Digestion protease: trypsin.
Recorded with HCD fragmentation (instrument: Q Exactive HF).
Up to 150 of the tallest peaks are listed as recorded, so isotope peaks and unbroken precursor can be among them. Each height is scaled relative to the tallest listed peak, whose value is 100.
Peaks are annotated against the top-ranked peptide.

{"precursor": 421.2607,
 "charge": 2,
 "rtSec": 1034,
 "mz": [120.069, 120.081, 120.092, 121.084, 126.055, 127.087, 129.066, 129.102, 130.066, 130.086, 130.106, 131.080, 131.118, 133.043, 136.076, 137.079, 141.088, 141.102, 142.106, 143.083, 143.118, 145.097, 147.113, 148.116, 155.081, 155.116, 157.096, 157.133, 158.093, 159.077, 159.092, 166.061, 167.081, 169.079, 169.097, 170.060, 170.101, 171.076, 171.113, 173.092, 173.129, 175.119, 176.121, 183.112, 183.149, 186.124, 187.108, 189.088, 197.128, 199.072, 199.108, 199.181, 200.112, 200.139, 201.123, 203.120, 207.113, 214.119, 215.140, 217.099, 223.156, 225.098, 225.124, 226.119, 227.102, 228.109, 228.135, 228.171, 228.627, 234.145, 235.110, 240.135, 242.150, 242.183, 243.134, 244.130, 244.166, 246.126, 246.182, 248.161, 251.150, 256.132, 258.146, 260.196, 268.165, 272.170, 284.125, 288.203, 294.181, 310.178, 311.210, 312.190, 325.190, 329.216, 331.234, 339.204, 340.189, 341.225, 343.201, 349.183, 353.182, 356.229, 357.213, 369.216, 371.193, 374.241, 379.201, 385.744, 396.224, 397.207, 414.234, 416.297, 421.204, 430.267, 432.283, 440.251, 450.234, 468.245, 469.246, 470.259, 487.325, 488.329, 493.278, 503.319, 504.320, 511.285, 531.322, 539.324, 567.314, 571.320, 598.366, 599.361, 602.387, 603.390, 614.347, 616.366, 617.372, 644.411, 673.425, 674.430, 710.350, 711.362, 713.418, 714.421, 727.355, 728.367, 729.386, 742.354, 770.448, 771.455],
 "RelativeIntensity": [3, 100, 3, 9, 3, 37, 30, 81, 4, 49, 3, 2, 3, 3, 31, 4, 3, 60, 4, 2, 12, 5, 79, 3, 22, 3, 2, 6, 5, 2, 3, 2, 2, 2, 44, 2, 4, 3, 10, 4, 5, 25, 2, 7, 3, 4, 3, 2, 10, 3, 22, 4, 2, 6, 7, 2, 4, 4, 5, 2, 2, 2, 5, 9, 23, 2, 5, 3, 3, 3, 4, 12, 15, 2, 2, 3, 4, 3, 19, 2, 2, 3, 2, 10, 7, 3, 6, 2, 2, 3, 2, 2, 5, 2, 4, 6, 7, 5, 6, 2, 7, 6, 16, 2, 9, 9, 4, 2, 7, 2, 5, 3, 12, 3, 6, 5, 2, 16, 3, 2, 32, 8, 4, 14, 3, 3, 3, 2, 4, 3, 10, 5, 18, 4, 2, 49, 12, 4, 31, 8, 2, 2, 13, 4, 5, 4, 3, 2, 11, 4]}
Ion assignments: 129.102 is y1-H2O+ | 147.113 is y1+ | 141.102 is a2+ | 130.086 is y1-NH3+ | 169.097 is b2+ | 673.425 is y7+ | 602.387 is y6+ | 357.213 is internal ATAI | 242.150 is internal AVA | 503.319 is y5+ | 240.135 is b3+ | 260.196 is y2+ | 226.119 is internal ATA-H2O | 674.430 is y7+ M+1 | 268.165 is internal PAV | 432.283 is y4+ | 339.204 is b4+ | 440.251 is internal PAVAT | 331.234 is y3+ | 493.278 is b6-H2O+ | 142.106 is a2+ M+1 | 603.390 is y6+ M+1 | 170.101 is b2+ M+1 | 148.116 is y1+ M+1 | 130.106 is y1-H2O+ M+1 | 504.320 is y5+ M+1 | 244.130 is internal ATA | 511.285 is b6+ | 311.210 is a4+ | 385.744 is y8++
Best candidate: APAVATAIK, 99%
Mods: none; Elemental formula: C38H68N10O11; Calculated mass: 840.5069 Da; Precursor mass error: -0.1 ppm; Intensity explained: 37%; Neutral mass: 840.507 Da; Stretches of unproven order: none